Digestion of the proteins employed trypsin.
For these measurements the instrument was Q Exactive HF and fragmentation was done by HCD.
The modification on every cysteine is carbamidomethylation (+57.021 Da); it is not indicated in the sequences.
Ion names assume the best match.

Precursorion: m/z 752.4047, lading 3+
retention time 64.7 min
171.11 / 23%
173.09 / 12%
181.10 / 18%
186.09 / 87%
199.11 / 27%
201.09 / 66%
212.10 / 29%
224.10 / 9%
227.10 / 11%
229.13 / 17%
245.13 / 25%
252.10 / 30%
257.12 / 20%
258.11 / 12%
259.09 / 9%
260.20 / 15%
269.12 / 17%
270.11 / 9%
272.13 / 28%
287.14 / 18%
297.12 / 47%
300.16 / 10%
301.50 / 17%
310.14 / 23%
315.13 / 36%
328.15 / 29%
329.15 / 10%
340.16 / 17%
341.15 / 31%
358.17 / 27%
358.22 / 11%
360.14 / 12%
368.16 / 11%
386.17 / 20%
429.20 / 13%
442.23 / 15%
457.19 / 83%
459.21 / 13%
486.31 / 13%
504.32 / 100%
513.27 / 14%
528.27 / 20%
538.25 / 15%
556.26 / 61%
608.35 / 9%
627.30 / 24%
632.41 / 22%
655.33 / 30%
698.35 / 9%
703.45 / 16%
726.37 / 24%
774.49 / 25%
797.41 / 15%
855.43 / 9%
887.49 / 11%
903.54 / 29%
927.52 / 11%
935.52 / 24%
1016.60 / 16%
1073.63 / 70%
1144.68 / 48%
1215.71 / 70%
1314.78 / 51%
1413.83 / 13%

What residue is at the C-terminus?
K, that is, lysine.

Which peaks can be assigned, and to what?
504.32 y4
186.09 b3
457.19 int PTEE
1073.63 y10
1215.71 y12
201.09 int AE
556.26 int PTEEV
1314.78 y13
1144.68 y11
297.12 b4-H2O
315.13 b4
655.33 int PTEEVV
903.54 y8
328.15 int PTE
272.13 int AEA
199.11 int PT
245.13 int PF
774.49 y7
935.52 y18^2
171.11 int VA
310.14 int PTE-H2O
632.41 y5
386.17 b5
181.10 int PT-H2O
287.14 a4
703.45 y6
1016.60 y9
260.20 y2
486.31 y4-H2O
459.21 int TEEV
173.09 int AE-CO
258.11 int GAE
360.14 int TEE
358.22 int PFI
368.16 b5-H2O
329.15 int GAEA
300.16 int GLE
259.09 int EE

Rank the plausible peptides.
GGAEAPTEEVVAAGLEAAKPFIK
Estimated probability: 99%

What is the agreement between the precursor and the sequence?
+3.4 ppm, based on a calculated m/z of 752.4021.

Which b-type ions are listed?
b3, b4 and b5.

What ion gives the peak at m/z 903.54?
m/z 903.54: y8, the last 8 residues (EAAKPFIK), charge 1+.